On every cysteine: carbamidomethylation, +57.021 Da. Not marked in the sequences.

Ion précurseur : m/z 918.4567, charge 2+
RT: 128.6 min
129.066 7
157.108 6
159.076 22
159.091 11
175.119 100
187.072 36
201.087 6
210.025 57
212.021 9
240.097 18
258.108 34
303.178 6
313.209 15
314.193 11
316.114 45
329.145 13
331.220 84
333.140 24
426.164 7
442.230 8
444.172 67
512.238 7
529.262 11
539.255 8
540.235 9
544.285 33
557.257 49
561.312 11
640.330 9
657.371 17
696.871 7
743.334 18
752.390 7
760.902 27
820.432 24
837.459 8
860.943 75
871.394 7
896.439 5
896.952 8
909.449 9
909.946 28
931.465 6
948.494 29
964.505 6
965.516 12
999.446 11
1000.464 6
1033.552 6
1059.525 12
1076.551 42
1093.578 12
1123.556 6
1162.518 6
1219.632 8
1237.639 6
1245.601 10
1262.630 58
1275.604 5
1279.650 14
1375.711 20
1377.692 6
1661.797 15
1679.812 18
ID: DAEQLWQQYITERR
Probability: 99%
Not ruled out: none
Chemical formula: C80H122N24O26; Theoretical neutral mass: 1834.8962 Da; Error: +1.4 ppm; Share of listed intensity explained: 83%; Cleavages seen: 12 of 13; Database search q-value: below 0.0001; Stretches of unproven order: T11-E12
Peak assignments:
129.066 7 <none>
157.108 6 <y1-H2O>
159.076 22 <a2>
159.091 11 <Imm-W>
175.119 100 <y1>
187.072 36 <b2>
201.087 6 <internal-AE>
210.025 57 <none>
212.021 9 <none>
240.097 18 <internal-EQ-H2O>
258.108 34 <internal-EQ>
303.178 6 <none>
313.209 15 <y2-H2O>
314.193 11 <y2-NH3>
316.114 45 <b3>
329.145 13 <internal-AEQ>
331.220 84 <y2>
333.140 24 <none>
426.164 7 <b4-H2O>
442.230 8 <internal-AEQL>
444.172 67 <b4>
512.238 7 <none>
529.262 11 <a5>
539.255 8 <none>
540.235 9 <b5-NH3>
544.285 33 <y4-NH3>
557.257 49 <b5>
561.312 11 <y4>
640.330 9 <y9^2+>
657.371 17 <y5-NH3>
696.871 7 <y10^2+>
743.334 18 <b6>
752.390 7 <y11-NH3^2+>
760.902 27 <y11^2+>
820.432 24 <y6-NH3>
837.459 8 <y6>
860.943 75 <y13^2+>
871.394 7 <b7>
896.439 5 <none>
896.952 8 <none>
909.449 9 <parent-H2O^2+>
909.946 28 <parent-NH3^2+>
931.465 6 <none>
948.494 29 <y7-NH3>
964.505 6 <none>
965.516 12 <y7>
999.446 11 <b8>
1000.464 6 <none>
1033.552 6 <none>
1059.525 12 <none>
1076.551 42 <y8-NH3>
1093.578 12 <y8>
1123.556 6 <none>
1162.518 6 <b9>
1219.632 8 <none>
1237.639 6 <none>
1245.601 10 <none>
1262.630 58 <y9-NH3>
1275.604 5 <b10>
1279.650 14 <y9>
1375.711 20 <y10-NH3>
1377.692 6 <none>
1661.797 15 <b13>
1679.812 18 <none>

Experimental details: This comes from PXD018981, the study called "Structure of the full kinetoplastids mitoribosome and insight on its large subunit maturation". The study's record names Leishmania tarentolae and Trypanosoma cruzi cruzi. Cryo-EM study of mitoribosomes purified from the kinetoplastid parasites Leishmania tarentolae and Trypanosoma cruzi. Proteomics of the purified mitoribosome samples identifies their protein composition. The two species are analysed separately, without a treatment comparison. The digestion used trypsin. Run on Q Exactive, fragmented with HCD.